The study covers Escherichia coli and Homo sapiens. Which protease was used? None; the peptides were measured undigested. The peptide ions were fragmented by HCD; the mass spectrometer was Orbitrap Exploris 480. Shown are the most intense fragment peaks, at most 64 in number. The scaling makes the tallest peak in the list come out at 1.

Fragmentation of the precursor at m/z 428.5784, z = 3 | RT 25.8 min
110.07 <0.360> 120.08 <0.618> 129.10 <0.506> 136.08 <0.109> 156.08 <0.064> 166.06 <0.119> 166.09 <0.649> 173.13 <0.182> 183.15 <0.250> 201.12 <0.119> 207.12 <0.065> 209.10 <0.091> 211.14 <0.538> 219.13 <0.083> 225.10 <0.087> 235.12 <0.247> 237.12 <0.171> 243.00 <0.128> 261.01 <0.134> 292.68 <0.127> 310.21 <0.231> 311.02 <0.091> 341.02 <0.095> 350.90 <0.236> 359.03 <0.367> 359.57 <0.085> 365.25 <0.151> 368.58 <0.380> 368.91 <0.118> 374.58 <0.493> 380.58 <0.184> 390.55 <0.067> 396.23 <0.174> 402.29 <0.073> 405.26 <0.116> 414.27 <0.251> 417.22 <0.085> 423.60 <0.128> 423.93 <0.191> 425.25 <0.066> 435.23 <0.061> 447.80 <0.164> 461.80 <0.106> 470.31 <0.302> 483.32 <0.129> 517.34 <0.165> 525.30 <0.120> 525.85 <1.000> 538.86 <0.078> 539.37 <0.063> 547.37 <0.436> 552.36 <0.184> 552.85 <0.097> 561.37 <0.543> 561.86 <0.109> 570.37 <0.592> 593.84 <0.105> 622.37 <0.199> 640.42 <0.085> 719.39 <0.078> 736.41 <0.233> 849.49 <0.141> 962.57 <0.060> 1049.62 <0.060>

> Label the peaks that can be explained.
ion	m/z
y3 +KRV	402.29
y5 +GY	622.37
y6 +N	736.41
y7 +I	849.49
y7++	425.25
y8 +I	962.57
y9 +S	1049.62
y9++	525.30
y10++ +H	593.84
y10+++	396.23
b2 +PH	235.12
b4 +SI	435.23
b7 +ING	719.39
b4-H2O	417.22
a2	207.12
imm(H)	110.07
imm(Y)	136.08

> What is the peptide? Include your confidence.
PHSIINGYKRV
Conf.: very high
Competing matches: n/a